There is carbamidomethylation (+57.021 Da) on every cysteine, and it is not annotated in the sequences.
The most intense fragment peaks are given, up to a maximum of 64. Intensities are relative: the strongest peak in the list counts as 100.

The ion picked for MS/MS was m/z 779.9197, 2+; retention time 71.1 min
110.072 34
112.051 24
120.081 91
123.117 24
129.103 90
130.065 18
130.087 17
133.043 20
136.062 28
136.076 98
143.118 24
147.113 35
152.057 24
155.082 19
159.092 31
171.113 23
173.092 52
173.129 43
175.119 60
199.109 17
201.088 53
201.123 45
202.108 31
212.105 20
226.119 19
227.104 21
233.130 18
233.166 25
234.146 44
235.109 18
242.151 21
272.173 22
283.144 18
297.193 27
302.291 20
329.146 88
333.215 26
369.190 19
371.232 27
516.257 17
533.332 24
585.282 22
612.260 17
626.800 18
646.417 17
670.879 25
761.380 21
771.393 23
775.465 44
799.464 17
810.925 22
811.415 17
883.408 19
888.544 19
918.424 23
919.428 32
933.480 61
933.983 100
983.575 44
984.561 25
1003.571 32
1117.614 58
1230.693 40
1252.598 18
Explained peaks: 147.11 y_1, 234.15 y_2, 333.22 y_3, 533.33 y_5, 646.42 y_6, 775.47 y_7, 888.54 y_8, 1003.57 y_9, 1117.61 y_10, 1230.69 y_11, 201.09 b_2, 329.15 b_3, 129.10 y_1-H2O, 130.09 y_1-NH3, 670.88 y_12-H2O++, 173.09 a_2
First choice: AEQLNDIELSLVSK (0.99)
Modifications: none | Molecular formula: C67H115N17O25 | Matched intensity: 32% | Bond coverage: 11 of 13 | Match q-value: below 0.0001 | Residues whose order the peaks leave open: A1-E2, S10-L11

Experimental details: The peptides result from digestion with trypsin. Instrument: Q Exactive HF-X; fragmentation: HCD.